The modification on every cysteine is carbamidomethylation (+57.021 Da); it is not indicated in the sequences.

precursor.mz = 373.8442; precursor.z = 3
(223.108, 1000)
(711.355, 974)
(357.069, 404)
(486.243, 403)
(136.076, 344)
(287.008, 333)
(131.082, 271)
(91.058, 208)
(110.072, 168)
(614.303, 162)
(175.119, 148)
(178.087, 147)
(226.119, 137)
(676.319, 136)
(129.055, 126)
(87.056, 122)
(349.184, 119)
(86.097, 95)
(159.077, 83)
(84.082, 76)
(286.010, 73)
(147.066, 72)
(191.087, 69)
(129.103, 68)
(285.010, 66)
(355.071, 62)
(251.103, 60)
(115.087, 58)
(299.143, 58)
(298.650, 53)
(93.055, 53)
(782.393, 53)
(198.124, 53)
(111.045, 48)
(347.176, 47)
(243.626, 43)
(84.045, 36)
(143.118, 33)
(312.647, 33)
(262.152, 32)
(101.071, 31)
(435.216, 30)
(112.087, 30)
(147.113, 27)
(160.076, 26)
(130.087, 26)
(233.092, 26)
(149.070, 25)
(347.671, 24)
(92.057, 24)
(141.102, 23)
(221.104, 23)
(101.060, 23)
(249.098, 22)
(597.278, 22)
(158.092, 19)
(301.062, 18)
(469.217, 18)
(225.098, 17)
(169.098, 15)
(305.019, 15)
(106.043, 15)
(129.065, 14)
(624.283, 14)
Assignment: SYSAPQHSSR
Est. probability: 0.99
Calculated mass: 1118.5105 Da; Error: +0.3 ppm; Bond coverage: 8 of 9; From protein: Resuscitation-promoting factor RpfA (rpfA, A0ABY3Z5B2); Position in protein: 145-154; Residues whose order the peaks leave open: S1-Y2
Peak identities: 84.045 immonium Q-NH3 | 101.071 immonium Q | 110.072 immonium H | 112.087 immonium R-NH3 | 131.082 internal-SA-CO | 136.076 immonium Y | 141.102 internal-AP-CO | 158.092 y1-NH3 | 159.077 internal-SA | 169.098 internal-AP | 175.119 y1 | 198.124 internal-PQ-CO | 223.108 a2 | 225.098 internal-HS | 226.119 internal-PQ | 233.092 b2-H2O | 243.626 y4 2+ | 251.103 b2 | 262.152 y2 | 298.650 y5-H2O 2+ | 299.143 y5-NH3 2+ | 347.176 y6-H2O 2+ | 347.671 y6-NH3 2+ | 349.184 y3 | 435.216 y8 2+ | 469.217 y4-NH3 | 486.243 y4 | 597.278 y5-NH3 | 614.303 y5 | 711.355 y6 | 782.393 y7

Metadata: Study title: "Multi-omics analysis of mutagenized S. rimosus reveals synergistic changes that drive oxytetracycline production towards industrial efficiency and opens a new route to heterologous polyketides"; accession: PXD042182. This sample is of Streptomyces rimosus subsp. rimosus origin. Digestion enzyme: trypsin. Instrument: Q Exactive HF. Fragment m/z values are singly charged equivalents where a charge could be assigned, and as recorded otherwise.